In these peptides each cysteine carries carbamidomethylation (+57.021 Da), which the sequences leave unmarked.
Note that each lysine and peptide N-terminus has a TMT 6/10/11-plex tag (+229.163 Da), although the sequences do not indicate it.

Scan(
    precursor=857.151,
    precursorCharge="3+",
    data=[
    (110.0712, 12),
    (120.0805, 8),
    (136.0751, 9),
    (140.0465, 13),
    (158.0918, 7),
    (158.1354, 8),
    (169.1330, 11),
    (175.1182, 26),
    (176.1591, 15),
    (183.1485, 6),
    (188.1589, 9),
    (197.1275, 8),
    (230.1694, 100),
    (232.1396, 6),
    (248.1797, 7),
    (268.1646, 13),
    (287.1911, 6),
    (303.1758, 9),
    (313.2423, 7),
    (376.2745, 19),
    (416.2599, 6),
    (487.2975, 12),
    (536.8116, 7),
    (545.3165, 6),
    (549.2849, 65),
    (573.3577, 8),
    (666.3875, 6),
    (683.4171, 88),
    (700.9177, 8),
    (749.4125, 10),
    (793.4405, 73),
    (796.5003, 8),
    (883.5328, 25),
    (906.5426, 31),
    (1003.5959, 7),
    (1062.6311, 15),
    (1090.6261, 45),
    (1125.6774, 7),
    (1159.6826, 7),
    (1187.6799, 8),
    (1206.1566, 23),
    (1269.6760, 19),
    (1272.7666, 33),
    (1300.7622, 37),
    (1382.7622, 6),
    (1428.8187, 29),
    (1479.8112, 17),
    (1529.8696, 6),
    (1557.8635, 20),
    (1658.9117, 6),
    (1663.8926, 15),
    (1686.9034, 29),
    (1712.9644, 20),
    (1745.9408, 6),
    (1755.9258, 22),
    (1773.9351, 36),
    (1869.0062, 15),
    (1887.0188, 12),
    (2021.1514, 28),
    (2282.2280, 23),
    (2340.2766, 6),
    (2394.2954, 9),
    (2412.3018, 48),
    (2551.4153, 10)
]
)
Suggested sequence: GFDKPSPIQEESIPVALAGR
Reliability: secure
Runners-up: none
Explained intensity: 71%; Bonds covered: 17 of 19; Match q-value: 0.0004; Taxon: Nematostella vectensis; Observed mass: 2568.431 Da; Order not shown by the fragments: F2-D3, P14-V15
Fragment assignments:
immonium F	120.08
y1-NH3	158.09
int PV-CO	169.13
y1	175.12
int PV	197.13
cleaved tag	230.17
y2	232.14
int PVA	268.16
b1	287.19
y3	303.18
y4	416.26
y5	487.30
b6-H2O 2+	536.81
b3	549.28
y7-NH3	666.39
y7	683.42
y8	796.50
y9	883.53
b4	906.54
b5	1003.60
a6	1062.63
b6	1090.63
a7	1159.68
b7	1187.68
y12	1269.68
a8	1272.77
b8	1300.76
y13	1382.76
b9	1428.82
y14	1479.81
a10	1529.87
b10	1557.86
a11	1658.91
y16	1663.89
b11	1686.90
a12	1745.94
b12-H2O	1755.93
b12	1773.94
b13-H2O	1869.01
b13	1887.02
y17	2021.15

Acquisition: The sample comes from Nematostella vectensis. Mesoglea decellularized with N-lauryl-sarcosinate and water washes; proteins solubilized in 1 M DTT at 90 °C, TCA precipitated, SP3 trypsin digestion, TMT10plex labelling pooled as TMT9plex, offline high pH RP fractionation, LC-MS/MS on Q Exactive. Experimental condition: material: decellularized mesoglea (extracellular matrix). Digest: trypsin. Acquisition was done on Q Exactive.